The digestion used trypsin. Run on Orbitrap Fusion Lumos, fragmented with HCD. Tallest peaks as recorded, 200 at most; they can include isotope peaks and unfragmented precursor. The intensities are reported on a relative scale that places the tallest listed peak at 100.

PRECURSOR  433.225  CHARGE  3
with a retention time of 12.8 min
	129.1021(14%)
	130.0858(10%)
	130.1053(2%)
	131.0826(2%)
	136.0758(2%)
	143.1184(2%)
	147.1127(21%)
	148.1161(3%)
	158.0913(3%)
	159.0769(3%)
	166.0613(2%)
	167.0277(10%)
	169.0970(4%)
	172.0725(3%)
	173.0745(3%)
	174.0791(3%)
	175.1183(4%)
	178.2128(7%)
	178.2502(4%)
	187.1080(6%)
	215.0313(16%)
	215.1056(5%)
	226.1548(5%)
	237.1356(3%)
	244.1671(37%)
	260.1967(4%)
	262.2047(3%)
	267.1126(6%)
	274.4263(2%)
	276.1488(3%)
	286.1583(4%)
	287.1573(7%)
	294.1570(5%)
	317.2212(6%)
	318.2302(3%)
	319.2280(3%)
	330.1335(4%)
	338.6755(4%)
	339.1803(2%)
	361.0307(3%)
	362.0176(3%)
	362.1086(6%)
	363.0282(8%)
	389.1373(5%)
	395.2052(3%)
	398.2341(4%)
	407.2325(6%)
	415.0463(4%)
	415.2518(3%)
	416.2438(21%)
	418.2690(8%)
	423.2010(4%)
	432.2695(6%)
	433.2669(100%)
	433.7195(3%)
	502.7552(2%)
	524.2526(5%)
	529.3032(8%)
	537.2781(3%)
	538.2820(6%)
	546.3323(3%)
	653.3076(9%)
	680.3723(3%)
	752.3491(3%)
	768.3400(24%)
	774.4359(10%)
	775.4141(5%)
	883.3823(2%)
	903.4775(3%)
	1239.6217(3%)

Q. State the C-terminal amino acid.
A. Lysine, written K.

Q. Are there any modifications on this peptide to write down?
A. No, there is none to report.

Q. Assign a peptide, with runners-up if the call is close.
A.
- TGVHEPMQTGLK (prob. 0.99)

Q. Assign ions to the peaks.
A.
- 129.1021: y1-H2O
- 130.0858: y1-NH3
- 130.1053: y1-H2O iso1
- 131.0826: a2
- 147.1127: y1
- 148.1161: y1 iso1
- 159.0769: b2
- 260.1967: y2
- 294.1570: int(GVH)
- 317.2212: y3
- 395.2052: b4
- 418.2690: y4
- 423.2010: int(GVHE)
- 524.2526: b5
- 529.3032: y5-NH3
- 546.3323: y5
- 752.3491: b7
- 774.4359: y7
- 903.4775: y8